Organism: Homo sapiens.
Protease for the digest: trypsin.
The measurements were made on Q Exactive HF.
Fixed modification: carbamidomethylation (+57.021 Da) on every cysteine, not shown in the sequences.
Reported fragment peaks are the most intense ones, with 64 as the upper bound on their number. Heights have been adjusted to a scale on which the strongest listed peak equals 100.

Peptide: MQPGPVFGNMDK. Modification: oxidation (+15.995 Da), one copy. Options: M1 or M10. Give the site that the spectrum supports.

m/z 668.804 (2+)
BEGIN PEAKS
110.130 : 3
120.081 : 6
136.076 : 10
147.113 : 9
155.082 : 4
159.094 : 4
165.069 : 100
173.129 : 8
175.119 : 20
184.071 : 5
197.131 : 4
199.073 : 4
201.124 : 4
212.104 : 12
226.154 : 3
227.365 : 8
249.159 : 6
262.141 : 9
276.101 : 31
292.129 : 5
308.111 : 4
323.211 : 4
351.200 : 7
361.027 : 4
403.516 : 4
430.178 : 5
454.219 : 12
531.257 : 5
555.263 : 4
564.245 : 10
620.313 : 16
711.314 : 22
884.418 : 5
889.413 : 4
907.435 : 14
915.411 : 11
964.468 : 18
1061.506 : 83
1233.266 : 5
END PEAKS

Position of the modification: M1. Written out: M[Oxidation]QPGPVFGNMDK. Modification at M1 explains b2 at 276.101, y6 at 711.314 and y10 at 1061.506; modification at M10 does not.

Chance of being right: 0.99
Peaks accounted for:
| m/z | ion |
|---|---|
| 120.08 | F immonium |
| 147.11 | y1 |
| 155.08 | int. PG |
| 197.13 | int. PV |
| 212.10 | b2-CH4SO |
| 262.14 | y2 |
| 276.10 | b2 |
| 351.20 | int. PGPV |
| 430.18 | b4 |
| 454.22 | y8²⁺ |
| 531.26 | y10²⁺ |
| 564.25 | y5 |
| 711.31 | y6 |
| 907.44 | y8 |
| 1061.51 | y10 |